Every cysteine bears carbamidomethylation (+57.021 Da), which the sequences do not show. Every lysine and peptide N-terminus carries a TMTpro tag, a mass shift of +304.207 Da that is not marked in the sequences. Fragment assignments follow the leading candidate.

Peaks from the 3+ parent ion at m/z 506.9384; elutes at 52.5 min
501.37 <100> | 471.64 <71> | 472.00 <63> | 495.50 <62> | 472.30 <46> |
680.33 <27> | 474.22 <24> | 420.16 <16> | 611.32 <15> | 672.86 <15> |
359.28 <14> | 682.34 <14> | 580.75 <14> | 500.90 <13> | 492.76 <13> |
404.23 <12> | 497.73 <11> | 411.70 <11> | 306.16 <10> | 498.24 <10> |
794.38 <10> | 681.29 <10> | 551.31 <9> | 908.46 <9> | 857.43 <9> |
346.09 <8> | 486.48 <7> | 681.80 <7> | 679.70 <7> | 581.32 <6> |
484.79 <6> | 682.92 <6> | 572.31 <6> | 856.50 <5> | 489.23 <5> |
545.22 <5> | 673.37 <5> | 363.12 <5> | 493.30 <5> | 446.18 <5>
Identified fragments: 359.28 = y3 +LAR, 474.22 = y4 +D, 611.32 = y5 +H, 306.16 = y5++, 363.12 = y6++ +N, 420.16 = y7++ +N, 484.79 = y8++ +E, 404.23 = b1 +V, 551.31 = b2 +F, 680.33 = b3 +E, 794.38 = b4 +N, 908.46 = b5 +N, 580.75 = b7++ +HD, 672.86 = b9++ +LA, 411.70 = y7-NH3++ or y7-H2O++, 500.90 = precursor-H2O+++, 681.29 = b3 isotope
Best candidate: VFENNHDLAR [very strong, 99%]
Molecular formula: C60[13C]7H104N18[15N]2O20 | Theoretical neutral mass: 1517.7911 Da | Bond coverage: 8 of 9 | Protein's organism: Streptomyces formicae

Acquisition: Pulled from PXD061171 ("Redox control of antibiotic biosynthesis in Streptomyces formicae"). The sample analysed here came from Streptomyces formicae. Conditions of this sample: material: whole-cell biomass; medium: SFM agar; time: 5 days growth. Protein digestion was performed with trypsin. The instrument in this experiment was Orbitrap Eclipse; ions were fragmented by CID. Low-resolution MS/MS; allow 0.5 m/z on fragment masses.